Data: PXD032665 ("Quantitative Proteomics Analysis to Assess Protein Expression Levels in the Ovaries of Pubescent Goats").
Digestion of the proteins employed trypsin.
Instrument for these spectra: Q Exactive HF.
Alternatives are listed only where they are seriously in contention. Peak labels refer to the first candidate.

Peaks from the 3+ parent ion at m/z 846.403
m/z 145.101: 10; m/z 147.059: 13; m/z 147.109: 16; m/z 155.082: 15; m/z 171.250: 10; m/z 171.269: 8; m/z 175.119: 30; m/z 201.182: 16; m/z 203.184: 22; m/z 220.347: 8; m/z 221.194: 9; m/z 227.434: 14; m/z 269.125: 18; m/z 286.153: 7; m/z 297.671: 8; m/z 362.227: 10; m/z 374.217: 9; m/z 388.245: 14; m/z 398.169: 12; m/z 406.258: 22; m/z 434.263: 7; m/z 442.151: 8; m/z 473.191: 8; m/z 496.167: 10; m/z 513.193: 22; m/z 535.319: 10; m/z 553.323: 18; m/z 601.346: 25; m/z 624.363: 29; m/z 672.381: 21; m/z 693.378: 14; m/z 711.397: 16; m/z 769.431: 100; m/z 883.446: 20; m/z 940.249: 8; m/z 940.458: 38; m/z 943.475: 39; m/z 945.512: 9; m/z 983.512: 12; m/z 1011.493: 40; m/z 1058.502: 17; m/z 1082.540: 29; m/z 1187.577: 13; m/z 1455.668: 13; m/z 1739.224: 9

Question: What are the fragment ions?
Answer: y1 +R = 175.12, y3 +AQ = 374.22, y6 +GGL = 601.35, y7 +A = 672.38, y8 +P = 769.43, y9 +C[Propionamide] = 943.48, y10 +D = 1058.50, y14 = 1455.67, b1 +[iTRAQ8plex]-T = 406.26, b2 +F = 553.32, b3 +A = 624.36, b4 +S = 711.40, b6 +GD = 883.45, b7 +G = 940.46, b8 +A = 1011.49, b9 +A = 1082.54, y2-NH3 = 286.15, b2-H2O = 535.32, b4-H2O = 693.38, a8 = 983.51, internal PG = 155.08, internal PGN = 269.13, internal PGNE = 398.17, internal PGNED = 513.19

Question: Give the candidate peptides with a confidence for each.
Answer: [iTRAQ8plex]-TFASGDGAAPGNEDC[Propionamide]PAGGLAQR, highly likely, 90%

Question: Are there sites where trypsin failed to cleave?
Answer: Zero.